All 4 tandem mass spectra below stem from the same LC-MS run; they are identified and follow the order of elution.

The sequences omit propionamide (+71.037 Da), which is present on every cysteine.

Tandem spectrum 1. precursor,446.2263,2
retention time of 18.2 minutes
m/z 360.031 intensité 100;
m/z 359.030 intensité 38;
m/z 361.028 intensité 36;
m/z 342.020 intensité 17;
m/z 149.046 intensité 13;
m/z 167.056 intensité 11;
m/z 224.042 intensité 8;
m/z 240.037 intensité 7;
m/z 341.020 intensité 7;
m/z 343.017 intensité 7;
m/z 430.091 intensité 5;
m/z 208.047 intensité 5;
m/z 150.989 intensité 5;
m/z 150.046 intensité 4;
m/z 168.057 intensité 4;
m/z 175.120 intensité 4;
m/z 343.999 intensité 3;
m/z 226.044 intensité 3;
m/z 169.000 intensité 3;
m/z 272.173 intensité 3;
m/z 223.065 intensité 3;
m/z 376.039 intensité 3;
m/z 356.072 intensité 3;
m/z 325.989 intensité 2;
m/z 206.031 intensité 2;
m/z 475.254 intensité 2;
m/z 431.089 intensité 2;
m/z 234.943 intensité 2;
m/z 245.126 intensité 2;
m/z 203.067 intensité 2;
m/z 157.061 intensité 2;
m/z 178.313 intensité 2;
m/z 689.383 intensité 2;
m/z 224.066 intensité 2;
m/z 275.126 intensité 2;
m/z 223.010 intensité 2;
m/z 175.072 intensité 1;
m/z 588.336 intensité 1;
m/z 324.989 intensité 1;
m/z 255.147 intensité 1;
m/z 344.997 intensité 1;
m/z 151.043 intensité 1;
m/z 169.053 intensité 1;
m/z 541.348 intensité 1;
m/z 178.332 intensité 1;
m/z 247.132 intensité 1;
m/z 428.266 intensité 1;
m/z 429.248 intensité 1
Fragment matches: {"a2": 175.072, "b2": 203.067, "y4": 475.254, "y5": 588.336, "y6": 689.383}
Ranked matches:
  SDTIDNVK, 0.90

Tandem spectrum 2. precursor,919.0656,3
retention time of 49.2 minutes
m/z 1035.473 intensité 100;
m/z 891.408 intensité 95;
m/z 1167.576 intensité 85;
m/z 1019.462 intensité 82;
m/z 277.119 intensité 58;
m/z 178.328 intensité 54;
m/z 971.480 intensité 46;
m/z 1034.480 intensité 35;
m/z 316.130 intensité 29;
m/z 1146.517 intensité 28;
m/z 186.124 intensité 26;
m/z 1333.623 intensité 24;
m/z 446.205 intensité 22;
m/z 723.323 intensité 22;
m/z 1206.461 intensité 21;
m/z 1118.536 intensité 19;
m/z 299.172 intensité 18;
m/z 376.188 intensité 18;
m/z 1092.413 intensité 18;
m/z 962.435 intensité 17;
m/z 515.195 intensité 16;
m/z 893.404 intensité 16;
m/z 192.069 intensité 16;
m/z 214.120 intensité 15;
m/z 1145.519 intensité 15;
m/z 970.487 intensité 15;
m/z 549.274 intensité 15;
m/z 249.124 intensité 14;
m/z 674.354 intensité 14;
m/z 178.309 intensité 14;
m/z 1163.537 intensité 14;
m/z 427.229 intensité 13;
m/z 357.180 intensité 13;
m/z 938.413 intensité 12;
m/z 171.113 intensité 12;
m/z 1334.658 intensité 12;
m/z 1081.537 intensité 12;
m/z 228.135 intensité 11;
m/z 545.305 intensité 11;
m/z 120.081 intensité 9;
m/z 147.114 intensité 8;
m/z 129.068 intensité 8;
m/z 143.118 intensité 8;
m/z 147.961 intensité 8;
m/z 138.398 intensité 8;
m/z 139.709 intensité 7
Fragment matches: {"imm. F": 120.081, "y1": 147.114, "a2": 186.124, "b2": 214.120, "int. VGA": 228.135, "y8^2+": 446.205, "int. PACGD": 515.195, "y5": 549.274, "y6": 723.323, "y8": 891.408, "y9": 962.435, "y10": 1019.462, "b10": 1092.413, "y11": 1118.536, "b11": 1206.461}
Ranked matches:
  NVGSFDNNDENVGSGMVGAPACGDVMK, 0.90

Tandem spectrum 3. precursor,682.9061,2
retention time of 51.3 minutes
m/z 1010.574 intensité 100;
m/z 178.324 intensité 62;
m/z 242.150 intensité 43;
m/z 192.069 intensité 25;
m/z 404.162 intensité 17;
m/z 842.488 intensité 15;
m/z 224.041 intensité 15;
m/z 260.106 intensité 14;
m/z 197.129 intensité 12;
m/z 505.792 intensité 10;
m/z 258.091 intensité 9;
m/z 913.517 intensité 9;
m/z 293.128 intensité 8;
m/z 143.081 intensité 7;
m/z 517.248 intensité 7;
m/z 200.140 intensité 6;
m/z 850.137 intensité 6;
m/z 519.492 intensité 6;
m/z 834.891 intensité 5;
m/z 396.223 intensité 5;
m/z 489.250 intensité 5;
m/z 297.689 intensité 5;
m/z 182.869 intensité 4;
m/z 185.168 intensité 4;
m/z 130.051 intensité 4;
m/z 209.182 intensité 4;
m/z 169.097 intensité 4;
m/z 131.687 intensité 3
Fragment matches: {"b2": 143.081, "int. PA": 169.097, "b3": 242.150, "int. LPAN": 396.223, "y9^2+": 505.792, "y7": 842.488, "y8": 913.517, "y9": 1010.574}
Ranked matches:
  AAVLPANLIQAQR, 0.90

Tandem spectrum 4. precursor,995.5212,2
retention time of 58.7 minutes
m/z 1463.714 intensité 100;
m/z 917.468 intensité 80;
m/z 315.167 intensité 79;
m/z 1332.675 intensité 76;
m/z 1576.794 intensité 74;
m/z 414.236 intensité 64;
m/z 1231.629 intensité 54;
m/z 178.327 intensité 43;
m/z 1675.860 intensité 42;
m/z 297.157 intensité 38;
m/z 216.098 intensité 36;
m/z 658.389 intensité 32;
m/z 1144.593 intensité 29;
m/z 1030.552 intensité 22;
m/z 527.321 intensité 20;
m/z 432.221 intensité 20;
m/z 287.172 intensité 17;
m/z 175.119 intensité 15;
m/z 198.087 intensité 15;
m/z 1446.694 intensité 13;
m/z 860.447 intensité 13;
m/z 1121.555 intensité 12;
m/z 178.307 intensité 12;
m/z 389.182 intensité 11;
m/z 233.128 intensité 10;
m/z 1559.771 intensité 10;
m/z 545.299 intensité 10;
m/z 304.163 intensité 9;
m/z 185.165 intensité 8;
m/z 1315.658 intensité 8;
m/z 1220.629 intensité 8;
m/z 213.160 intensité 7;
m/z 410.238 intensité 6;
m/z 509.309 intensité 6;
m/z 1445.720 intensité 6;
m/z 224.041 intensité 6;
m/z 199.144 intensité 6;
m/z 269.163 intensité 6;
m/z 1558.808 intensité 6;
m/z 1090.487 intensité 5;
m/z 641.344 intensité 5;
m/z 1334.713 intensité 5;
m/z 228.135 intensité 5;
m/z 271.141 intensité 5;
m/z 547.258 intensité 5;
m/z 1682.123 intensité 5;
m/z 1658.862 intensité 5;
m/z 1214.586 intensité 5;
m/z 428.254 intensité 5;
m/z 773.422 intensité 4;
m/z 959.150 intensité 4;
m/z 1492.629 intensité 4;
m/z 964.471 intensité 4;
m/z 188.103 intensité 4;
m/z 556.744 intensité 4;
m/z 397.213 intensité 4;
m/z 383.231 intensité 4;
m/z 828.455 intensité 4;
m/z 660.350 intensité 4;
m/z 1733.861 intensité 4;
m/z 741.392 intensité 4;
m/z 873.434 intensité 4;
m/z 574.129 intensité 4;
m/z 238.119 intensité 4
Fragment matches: {"y1": 175.119, "int. VI-CO": 185.165, "a2": 188.103, "b2-H2O": 198.087, "int. VV": 199.144, "int. VI": 213.160, "b2": 216.098, "int. NL": 228.135, "a3": 287.172, "b3-H2O": 297.157, "y2": 304.163, "b3": 315.167, "b4-NH3": 397.213, "b4": 414.236, "y3": 432.221, "b5-H2O": 509.309, "b5": 527.321, "y4": 545.299, "y5": 658.389, "b7-H2O": 741.392, "y6": 773.422, "y7": 860.447, "y8": 917.468, "y9": 1030.552, "y10": 1144.593, "y11-NH3": 1214.586, "y11": 1231.629, "y12-NH3": 1315.658, "y12": 1332.675, "b14": 1445.720, "y13-NH3": 1446.694, "y13": 1463.714, "b15": 1558.808, "y14-NH3": 1559.771, "y14": 1576.794, "y15-NH3": 1658.862, "y15": 1675.860}
Ranked matches:
  NTVVIMTSNLGSDLIQER, 0.99

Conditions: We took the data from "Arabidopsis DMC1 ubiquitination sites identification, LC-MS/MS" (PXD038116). The sample: organism: Arabidopsis thaliana; material: recombinant DMC1 protein purified from Escherichia coli; treatment: in vitro ubiquitination assay. Protease for the digest: trypsin. Acquisition was done on Orbitrap Fusion Lumos.